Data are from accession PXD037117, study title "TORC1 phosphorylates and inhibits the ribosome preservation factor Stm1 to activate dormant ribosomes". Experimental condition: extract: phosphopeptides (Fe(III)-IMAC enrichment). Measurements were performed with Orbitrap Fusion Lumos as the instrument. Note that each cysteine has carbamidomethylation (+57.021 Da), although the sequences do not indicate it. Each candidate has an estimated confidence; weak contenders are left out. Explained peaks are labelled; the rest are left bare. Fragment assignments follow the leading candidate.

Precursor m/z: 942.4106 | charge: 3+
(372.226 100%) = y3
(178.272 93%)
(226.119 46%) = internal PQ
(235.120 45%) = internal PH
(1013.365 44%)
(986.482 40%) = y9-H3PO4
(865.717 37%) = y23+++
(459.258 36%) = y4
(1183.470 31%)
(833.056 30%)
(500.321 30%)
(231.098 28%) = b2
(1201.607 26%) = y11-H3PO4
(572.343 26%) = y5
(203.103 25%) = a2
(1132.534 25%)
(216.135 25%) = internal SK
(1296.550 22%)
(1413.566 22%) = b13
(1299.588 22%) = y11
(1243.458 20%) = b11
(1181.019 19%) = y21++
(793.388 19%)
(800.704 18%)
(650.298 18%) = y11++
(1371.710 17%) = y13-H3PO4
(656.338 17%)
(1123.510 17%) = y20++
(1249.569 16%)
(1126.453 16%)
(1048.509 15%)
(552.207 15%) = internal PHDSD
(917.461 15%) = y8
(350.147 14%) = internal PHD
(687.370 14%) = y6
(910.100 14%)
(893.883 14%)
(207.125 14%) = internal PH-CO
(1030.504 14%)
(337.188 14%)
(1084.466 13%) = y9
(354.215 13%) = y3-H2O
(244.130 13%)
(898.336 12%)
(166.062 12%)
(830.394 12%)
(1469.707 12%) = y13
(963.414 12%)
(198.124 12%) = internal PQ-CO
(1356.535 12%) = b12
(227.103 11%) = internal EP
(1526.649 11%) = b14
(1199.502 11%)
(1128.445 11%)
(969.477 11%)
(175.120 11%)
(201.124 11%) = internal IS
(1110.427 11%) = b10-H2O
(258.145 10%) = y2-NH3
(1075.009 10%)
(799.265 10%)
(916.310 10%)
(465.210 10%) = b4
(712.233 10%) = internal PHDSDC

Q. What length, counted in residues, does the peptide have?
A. 25 residues long.

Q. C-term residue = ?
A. K, that is, lysine.

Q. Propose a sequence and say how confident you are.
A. TEPHDSDCSVDLGISKS(ph)TEDLSPQK
Estimated probability: 0.90
Alternatives: TEPHDSDCSVDLGISKST(ph)EDLSPQK 0.05